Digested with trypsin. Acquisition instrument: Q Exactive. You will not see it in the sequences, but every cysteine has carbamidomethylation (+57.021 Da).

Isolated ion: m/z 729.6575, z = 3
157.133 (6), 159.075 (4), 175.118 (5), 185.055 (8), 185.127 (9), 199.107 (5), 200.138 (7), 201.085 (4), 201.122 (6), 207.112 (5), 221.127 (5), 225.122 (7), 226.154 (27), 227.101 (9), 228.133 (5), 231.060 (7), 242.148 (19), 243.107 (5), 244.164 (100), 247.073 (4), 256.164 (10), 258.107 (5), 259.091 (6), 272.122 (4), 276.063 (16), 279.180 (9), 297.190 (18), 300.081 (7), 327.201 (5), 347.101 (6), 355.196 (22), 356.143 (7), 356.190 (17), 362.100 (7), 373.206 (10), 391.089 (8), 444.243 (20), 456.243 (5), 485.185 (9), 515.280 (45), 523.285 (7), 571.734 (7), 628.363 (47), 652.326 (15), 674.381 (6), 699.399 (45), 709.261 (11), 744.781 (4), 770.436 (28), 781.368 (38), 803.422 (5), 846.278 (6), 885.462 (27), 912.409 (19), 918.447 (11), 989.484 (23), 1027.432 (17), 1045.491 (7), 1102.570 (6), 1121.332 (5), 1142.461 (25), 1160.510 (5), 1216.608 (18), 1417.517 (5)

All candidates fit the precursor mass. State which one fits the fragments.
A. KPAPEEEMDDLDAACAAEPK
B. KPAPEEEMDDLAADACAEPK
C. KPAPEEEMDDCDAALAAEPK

Option: C; peptide: KPAPEEEMDDCDAALAAEPK. Count the b and y ions that match: 15 for A, 14 for B and 22 for C.

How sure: 0.99
Fragment annotation:
int. AL-CO	157.133
int. AL	185.127
int. PE-CO	199.107
int. AE	201.085
b2	226.154
int. PE	227.101
int. DD	231.060
y2	244.164
int. MD	247.073
int. AAL	256.164
int. DAA	258.107
int. EE	259.091
int. AAE	272.122
int. DC	276.063
b3-H2O	279.180
b3	297.190
int. AALA	327.201
int. CDA	347.101
y3-H2O	355.196
int. PEE	356.143
int. MDD	362.100
y3	373.206
int. DDC	391.089
y4	444.243
int. PEEE	485.185
y5	515.280
b5	523.285
b10^2+	571.734
y6	628.363
b6	652.326
y7	699.399
b12^2+	709.261
b13^2+	744.781
y8	770.436
b7	781.368
y9	885.462
b8	912.409
b9	1027.432
y10	1045.491
b10	1142.461
y11	1160.510
b12	1417.517
Looks chimeric with: IQNLADETAQNLK/2 at m/z 729.38, with b2 242.148, b3 356.190, y6 674.381, y7 803.422, y8 918.447, y9 989.484, y10 1102.570, y11 1216.608